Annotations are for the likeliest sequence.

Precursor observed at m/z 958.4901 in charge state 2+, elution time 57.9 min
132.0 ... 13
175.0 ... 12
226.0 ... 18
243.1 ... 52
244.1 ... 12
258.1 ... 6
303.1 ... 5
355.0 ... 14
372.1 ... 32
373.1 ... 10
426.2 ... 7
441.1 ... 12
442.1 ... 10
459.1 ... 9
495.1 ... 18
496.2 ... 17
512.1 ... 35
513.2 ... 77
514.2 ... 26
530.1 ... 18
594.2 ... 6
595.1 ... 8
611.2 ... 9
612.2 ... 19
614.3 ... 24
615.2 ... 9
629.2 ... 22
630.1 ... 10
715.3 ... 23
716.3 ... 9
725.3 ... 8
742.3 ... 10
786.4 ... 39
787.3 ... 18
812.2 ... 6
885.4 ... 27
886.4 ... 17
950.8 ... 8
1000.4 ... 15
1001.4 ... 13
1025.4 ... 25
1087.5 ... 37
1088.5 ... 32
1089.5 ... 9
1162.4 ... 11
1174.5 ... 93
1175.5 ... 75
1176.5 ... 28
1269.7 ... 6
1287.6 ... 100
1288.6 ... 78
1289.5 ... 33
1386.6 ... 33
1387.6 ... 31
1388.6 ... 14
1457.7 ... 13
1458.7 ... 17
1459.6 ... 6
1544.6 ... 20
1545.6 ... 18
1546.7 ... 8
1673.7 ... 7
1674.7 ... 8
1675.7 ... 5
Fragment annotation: 175.0 -> y1 | 226.0 -> b2-NH3 | 243.1 -> b2 | 303.1 -> y2 | 355.0 -> b3-NH3 | 372.1 -> b3 | 373.1 -> b3 iso1 | 441.1 -> b4-H2O | 459.1 -> b4 | 495.1 -> y4-H2O | 512.1 -> b5-H2O | 513.2 -> y4 | 514.2 -> y4 iso1 | 530.1 -> b5 | 611.2 -> b6-H2O | 612.2 -> b6-NH3 | 614.3 -> y5 | 615.2 -> y5 iso1 | 629.2 -> b6 | 630.1 -> b6 iso1 | 715.3 -> y6 | 716.3 -> y6 iso1 | 725.3 -> b7-NH3 | 742.3 -> b7 | 786.4 -> y7 | 787.3 -> y7 iso1 | 812.2 -> b8-NH3 | 885.4 -> y8 | 886.4 -> y8 iso1 | 1000.4 -> y9 | 1087.5 -> y10 | 1088.5 -> y10 iso1 | 1174.5 -> y11 | 1175.5 -> y11 iso1 | 1269.7 -> y12-H2O | 1287.6 -> y12 | 1288.6 -> y12 iso1 | 1386.6 -> y13 | 1387.6 -> y13 iso1 | 1457.7 -> y14 | 1544.6 -> y15 | 1545.6 -> y15 iso1 | 1673.7 -> y16 | 1674.7 -> y16 iso1
Candidates:
1. NQESAVLSSDVATTPLQR [99%]
Mods: none; Molecular formula: C79H134N24O31; Monoisotopic mass: 1914.9647 Da; Mass error: +0.5 ppm; Intensity explained: 82%; Bonds covered: 15 of 17; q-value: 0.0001; Source protein: Eukaryotic translation initiation factor 4E nuclear import factor 1 S homeolog isoform X1 (eif4enif1.S, A0A8J1LRY4); Position in protein: 530-547; Species: Xenopus laevis; Observed mass: 1914.966 Da

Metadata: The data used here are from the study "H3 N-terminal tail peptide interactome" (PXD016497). Sample species: Xenopus laevis. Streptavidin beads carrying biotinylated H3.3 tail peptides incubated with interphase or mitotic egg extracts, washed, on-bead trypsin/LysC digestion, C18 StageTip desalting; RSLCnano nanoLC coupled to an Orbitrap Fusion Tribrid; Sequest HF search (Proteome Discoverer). Recorded for this sample: material: egg extract; extract: biotinylated H3.3 N-terminal tail peptide pull-down, streptavidin beads. The peptides result from digestion with trypsin. Tandem mass spectra were obtained by HCD. MS2 resolution: low (0.5 m/z tolerance).